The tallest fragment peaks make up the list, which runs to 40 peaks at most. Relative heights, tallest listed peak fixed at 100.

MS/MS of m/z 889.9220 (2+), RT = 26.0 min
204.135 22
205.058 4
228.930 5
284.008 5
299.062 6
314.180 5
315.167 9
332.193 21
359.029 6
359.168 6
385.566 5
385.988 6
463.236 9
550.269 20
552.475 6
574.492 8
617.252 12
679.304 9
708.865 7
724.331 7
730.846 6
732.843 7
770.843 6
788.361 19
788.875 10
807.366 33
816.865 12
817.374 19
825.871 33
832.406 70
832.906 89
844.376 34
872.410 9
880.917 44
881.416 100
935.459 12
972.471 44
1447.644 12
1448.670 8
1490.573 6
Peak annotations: y2 +GK = 204.135; y3 +Q = 332.193; y4 +M = 463.236; y5 +S = 550.269; y6 +E = 679.304; y7 +Q = 807.366; y8 +K = 935.459; y14²⁺ = 832.406; b3 +DSR = 359.168; b5 +EE = 617.252; b7 +QV = 844.376; b8 +K = 972.471; b12 = 1447.644; b12²⁺ = 724.331; b13²⁺ +Q = 788.361; b14²⁺ +G = 816.865; y3-H2O = 314.180; y3-NH3 = 315.167; parent-H2O²⁺ = 880.917; parent-NH3²⁺ = 881.416; b14²⁺ iso1 = 817.374; y14²⁺ iso1 = 832.906
Top candidate: DSREEQVKQESMQGK
Certainty: secure
Backbone bonds with an ion: 11 of 14
Protein: Alsin (ALS2, Q96Q42)
Position in protein: 448-462
Order taken from the database: S2-R3, Q6-V7

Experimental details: The sample was taken from Homo sapiens. The digest was prepared with trypsin. Precursor fragmentation: HCD.